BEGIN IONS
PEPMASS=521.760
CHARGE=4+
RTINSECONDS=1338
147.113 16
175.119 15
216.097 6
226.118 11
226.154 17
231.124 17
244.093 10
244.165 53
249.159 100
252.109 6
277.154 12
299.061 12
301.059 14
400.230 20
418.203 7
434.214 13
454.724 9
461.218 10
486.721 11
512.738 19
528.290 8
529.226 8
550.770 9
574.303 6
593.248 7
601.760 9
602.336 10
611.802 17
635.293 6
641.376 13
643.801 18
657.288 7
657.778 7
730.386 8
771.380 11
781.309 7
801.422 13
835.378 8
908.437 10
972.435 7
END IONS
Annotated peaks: 175.12: y1, 400.23: y3, 528.29: y4, 593.25: b9-NH3 2+, 601.76: b9 2+, 641.38: y5
Possible identities:
1) QHQHQHYDQQILQPQR, probability 90%
Monoisotopic mass: 2083.0096 Da; Share of listed intensity explained: 13%; Organism: Saccharomyces cerevisiae; Observed mass: 2083.011 Da; Order taken from the database: Q1-Q9, Q10-I11, P14-Q15

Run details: organism=Saccharomyces cerevisiae. Peptides analysed by nano-LC-MS/MS with HCD on an Orbitrap (Q Exactive). Sample conditions: material: purified Dot1p protein (gel band). Cleaved with trypsin. The instrument in this experiment was Q Exactive HF.